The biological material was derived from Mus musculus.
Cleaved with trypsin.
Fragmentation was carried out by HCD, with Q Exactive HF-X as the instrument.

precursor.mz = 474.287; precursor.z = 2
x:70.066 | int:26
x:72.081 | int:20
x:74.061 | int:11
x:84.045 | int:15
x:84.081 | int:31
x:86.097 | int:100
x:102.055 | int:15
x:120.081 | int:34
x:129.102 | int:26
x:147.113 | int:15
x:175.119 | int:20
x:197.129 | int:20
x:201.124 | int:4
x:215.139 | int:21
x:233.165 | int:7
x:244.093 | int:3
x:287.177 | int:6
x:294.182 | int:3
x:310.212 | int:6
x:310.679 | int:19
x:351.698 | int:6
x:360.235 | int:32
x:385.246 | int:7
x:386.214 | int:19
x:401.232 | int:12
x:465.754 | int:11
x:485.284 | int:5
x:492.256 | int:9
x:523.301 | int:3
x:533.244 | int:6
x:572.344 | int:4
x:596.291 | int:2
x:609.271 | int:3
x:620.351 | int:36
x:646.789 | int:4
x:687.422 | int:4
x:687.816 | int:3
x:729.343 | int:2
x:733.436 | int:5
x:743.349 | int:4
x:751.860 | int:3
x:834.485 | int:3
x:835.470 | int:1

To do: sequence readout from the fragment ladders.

The precursor sits at m/z 474.287 with charge 2+, so the neutral mass is 946.559 Da.

Series: y; read from: C-terminus; start: water plus a proton (19.018):
y1 147.113: +128.095 = K
y3 360.235: +213.122 = tentatively G + R, or N + V, order unknown
y4 523.301: +163.066 = Y
y5 620.351: +97.050 = P
y6 733.436: +113.085 = L/I
y7 834.485: +101.049 = T
Difference between MH+ and the last y ion: 113.08 = L/I

Reading, N- to C-terminus: LTLPY{213.122}K (unresolved stretches are given as masses). I and L are not distinguished.

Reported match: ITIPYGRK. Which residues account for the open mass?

213.122 Da is GR, whose residues add up to 213.123.
Its calculated mass is 946.560 Da, and the precursor gives 946.559.

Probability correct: 0.99
Peak identities:
* 70.07 = immonium P
* 74.06 = immonium T
* 84.08 = immonium K-NH3
* 86.10 = immonium L/I
* 129.10 = y1-H2O
* 147.11 = y1
* 197.13 = b2-H2O
* 215.14 = b2
* 310.21 = b3-H2O
* 310.68 = y5++
* 360.24 = y3
* 401.23 = b7++
* 523.30 = y4
* 620.35 = y5
* 733.44 = y6
* 834.49 = y7